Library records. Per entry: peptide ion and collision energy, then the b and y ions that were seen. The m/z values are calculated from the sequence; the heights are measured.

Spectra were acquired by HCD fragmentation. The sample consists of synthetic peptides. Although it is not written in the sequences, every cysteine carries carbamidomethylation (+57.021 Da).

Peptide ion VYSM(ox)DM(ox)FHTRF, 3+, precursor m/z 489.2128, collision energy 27
    166.086 | 15 (y1)
    263.139 | 12 (b2)
    280.651 | 1 (y4++)
    322.187 | 7 (y2)
    423.235 | 14 (y3)
    427.703 | 4 (y6++)
    485.216 | 8 (y7++)
    558.734 | 10 (y8++)
    560.294 | 13 (y4)
    602.250 | 100 (y9++)
    683.781 | 47 (y10++)
    707.362 | 9 (y5)
    854.398 | 5 (y6)
    969.425 | 11 (y7)

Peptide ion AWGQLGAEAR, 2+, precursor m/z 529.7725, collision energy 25
    175.119 | 2 (y1)
    246.156 | 6 (y2)
    258.124 | 53 (b2)
    315.145 | 5 (b3)
    372.704 | 1 (y7++)
    375.199 | 4 (y3)
    401.214 | 2 (y8++)
    443.204 | 9 (b4)
    446.236 | 5 (y4)
    494.254 | 12 (y9++)
    503.257 | 51 (y5)
    556.288 | 10 (b5)
    613.309 | 1 (b6)
    616.341 | 33 (y6)
    744.400 | 9 (y7)
    801.421 | 100 (y8)

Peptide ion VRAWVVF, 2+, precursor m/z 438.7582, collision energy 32
    166.086 | 58 (y1)
    256.177 | 4 (b2)
    257.150 | 2 (b4++)
    265.155 | 7 (y2)
    327.214 | 3 (b3)
    513.293 | 33 (b4)
    612.362 | 100 (b5)
    711.430 | 31 (b6)